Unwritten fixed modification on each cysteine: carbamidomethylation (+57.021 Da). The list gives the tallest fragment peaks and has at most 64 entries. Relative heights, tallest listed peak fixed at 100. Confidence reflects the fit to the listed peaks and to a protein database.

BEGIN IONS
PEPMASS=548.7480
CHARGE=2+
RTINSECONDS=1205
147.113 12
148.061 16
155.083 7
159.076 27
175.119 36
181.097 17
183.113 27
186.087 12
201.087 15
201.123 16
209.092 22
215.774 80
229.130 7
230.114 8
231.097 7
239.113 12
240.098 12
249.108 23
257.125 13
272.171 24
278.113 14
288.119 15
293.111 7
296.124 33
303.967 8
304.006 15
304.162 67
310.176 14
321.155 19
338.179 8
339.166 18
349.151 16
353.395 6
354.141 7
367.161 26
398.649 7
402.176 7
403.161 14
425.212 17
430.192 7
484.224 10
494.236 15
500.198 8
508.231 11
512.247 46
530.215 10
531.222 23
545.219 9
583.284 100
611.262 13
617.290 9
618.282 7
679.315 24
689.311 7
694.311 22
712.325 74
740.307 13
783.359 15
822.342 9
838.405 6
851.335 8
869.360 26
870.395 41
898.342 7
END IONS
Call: EPSAEASSYR, near certain, 99%
PTMs: none
Formula: C45H69N13O19
Error: -1.7 ppm
Explained intensity: 41%
Backbone bonds with an ion: 9 of 9
Taxon: Bos taurus
Explained peaks: 583.284 -> y5 | 712.325 -> y6 | 512.247 -> y4 | 870.395 -> y8 | 175.119 -> y1 | 296.124 -> b3-H2O | 367.161 -> b4-H2O | 694.311 -> y6-H2O | 209.092 -> b2-H2O | 321.155 -> y2-NH3 | 425.212 -> y3 | 288.119 -> int SAE | 783.359 -> y7 | 494.236 -> y4-H2O | 484.224 -> y9 2+ | 338.179 -> y2

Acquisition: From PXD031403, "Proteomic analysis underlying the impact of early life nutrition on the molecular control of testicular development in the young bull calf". In terms of species, the sample is from Bos taurus. Recorded for this sample: material: testes parenchyma. The proteins were cleaved with trypsin. Precursors were fragmented using HCD; instrument: Q Exactive.